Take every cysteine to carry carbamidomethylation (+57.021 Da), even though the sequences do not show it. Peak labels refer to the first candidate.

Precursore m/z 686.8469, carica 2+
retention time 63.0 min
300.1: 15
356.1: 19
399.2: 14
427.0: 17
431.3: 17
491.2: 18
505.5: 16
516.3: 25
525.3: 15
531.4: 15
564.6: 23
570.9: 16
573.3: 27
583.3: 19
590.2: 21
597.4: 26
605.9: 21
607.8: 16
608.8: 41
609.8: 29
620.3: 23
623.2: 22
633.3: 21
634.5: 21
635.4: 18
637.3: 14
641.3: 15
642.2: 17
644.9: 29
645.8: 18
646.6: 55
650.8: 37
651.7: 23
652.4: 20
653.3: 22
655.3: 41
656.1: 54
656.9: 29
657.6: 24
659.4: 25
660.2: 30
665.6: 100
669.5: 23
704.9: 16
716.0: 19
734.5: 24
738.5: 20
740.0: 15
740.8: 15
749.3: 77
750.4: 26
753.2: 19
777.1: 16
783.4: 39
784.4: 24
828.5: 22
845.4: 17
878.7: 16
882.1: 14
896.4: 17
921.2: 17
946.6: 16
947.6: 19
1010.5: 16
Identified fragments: y4 (491.2), y5 (620.3), y6 (783.4), y7 (946.6), y10^2+ (608.8), b3 (356.1), b5 (590.2), a4 (399.2), b5-NH3 or y9^2+ (573.3), y6 13C (784.4)
Best candidate: [Carbamyl]-LAQAYYESTRK (0.40) or something unlisted (0.60)

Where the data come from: The sample derives from Homo sapiens. The enzyme used for digestion was trypsin. Fragment spectra were generated by CID and measured on LTQ Orbitrap Elite. MS2 resolution: low (0.5 m/z tolerance).